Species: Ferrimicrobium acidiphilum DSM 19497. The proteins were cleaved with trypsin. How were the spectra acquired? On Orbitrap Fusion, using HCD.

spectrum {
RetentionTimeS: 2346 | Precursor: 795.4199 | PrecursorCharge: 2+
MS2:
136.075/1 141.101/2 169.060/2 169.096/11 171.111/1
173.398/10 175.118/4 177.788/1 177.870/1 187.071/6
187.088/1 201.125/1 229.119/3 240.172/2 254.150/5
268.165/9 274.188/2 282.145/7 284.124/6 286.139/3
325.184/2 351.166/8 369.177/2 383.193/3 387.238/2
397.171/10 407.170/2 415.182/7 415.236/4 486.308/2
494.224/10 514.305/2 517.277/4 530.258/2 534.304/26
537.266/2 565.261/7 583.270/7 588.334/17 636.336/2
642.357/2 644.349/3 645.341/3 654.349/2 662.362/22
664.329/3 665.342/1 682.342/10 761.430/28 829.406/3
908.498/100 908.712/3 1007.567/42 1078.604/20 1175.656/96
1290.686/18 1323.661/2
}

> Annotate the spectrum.
y1 +R = 175.118, y2 +V = 274.188, y4 +PY = 534.304, y5 +Q = 662.362, y6 +V = 761.430, y7 +F = 908.498, y8 +V = 1007.567, y9 +A = 1078.604, y10 +P = 1175.656, y10++ = 588.334, y11 +D = 1290.686, b2 +EG = 187.071, b4 +LD = 415.182, b6 +PA = 583.270, b7 +V = 682.342, b8 +F = 829.406, y4-NH3 = 517.277, y5-NH3 = 645.341, b2-H2O = 169.060, b3-H2O = 282.145, b4-H2O = 397.171, b5-H2O = 494.224, b6-H2O = 565.261, b7-H2O = 664.329, a7 = 654.349, int PA-CO = 141.101, int PA = 169.096, int GL = 171.111, int LD-CO = 201.125, int LD = 229.119, int PAV = 268.165, int DPA = 284.124, int GLD = 286.139, int VQP = 325.184, int GLDP = 383.193, int PAVF = 415.236, int PAVFV = 514.305, int PAVFVQ = 642.357, Y immonium = 136.075

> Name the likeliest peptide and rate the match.
EGLDPAVFVQPYVR (0.99)

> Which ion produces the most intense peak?
Assignment for m/z 908.498: y7, i.e. the last 7 residues (FVQPYVR), charge 1+.

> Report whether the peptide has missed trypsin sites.
No site was missed.

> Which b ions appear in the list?
b2, b4, b6, b7 and b8.

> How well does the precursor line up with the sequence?
Theoretical m/z 795.4197; mass error +0.2 ppm.